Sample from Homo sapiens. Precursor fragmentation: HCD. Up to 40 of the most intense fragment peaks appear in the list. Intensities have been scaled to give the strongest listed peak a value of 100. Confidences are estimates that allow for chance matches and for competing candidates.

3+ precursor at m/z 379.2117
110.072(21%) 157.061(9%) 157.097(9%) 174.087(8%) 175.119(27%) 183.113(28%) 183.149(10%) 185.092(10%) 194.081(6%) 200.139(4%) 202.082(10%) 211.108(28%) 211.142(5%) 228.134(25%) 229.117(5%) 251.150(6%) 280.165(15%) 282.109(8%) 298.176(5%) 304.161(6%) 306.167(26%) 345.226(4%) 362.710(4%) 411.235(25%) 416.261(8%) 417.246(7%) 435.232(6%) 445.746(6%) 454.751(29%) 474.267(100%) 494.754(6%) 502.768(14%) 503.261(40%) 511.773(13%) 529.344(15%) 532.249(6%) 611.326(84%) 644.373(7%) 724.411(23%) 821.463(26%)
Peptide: LNSPLHGLER (firm, 99%)
PTMs: none
Calculated mass: 1134.6146 Da
Intensity explained: 83%
Bonds covered: 9 of 9
Source protein: tRNA wybutosine-synthesizing protein 4 (LCMT2, O60294)
Location: 238-247
Species: Homo sapiens
Observed mass: 1134.613 Da
Stretches of unproven order: none
Peak annotations:
110.072  immonium H
157.097  internal-SP-CO
174.087  internal-NS-CO
175.119  y1
185.092  internal-SP
200.139  a2
202.082  internal-NS
211.108  b2-NH3
228.134  b2
251.150  internal-LH
280.165  internal-SPL-H2O
298.176  internal-SPL
304.161  y2
306.167  y5 2+
362.710  y6 2+
411.235  y7 2+
417.246  y3
435.232  internal-SPLH
445.746  y8-H2O 2+
454.751  y8 2+
474.267  y4
502.768  y9-H2O 2+
503.261  y9-NH3 2+
511.773  y9 2+
611.326  y5
724.411  y6
821.463  y7